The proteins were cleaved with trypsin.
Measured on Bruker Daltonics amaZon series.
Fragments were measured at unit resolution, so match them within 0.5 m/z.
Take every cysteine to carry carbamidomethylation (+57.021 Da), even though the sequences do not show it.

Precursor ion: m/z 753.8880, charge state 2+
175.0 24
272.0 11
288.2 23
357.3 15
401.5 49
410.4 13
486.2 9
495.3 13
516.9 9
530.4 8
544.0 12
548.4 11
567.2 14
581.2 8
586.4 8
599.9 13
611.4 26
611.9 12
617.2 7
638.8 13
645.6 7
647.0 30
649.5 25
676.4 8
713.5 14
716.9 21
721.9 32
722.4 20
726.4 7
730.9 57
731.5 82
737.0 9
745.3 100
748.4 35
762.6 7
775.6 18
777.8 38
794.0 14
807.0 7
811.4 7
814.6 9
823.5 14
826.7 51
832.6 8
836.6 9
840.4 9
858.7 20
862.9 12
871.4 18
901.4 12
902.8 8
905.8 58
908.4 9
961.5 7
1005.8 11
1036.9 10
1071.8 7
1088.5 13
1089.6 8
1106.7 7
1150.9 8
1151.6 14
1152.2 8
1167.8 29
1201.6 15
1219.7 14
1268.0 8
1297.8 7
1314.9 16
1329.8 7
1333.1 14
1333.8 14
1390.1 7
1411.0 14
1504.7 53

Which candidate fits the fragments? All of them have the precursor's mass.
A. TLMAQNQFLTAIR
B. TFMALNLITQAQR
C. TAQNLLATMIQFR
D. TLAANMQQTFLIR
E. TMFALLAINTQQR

D
Matched b and y ions stand at 6 for A, 4 for B, 2 for C, 16 for D and 3 for E.

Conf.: 0.99
Interpreted peaks: 288.2 [y(2)], 401.5 [y(3)], 548.4 [y(4)], 649.5 [y(5)], 777.8 [y(6)], 905.8 [y(7)], 1036.9 [y(8)], 1150.9 [y(9)], 611.4 [y(10)^2+], 647.0 [y(11)^2+], 357.3 [b(4)], 858.7 [b(8)], 1106.7 [b(10)], 1219.7 [b(11)], 530.4 [y(4)-H2O], 713.5 [b(7)-NH3], 840.4 [b(8)-H2O], 1088.5 [b(10)-H2O], 1201.6 [b(11)-H2O], 1314.9 [b(12)-H2O], 745.3 [p-H2O^2+]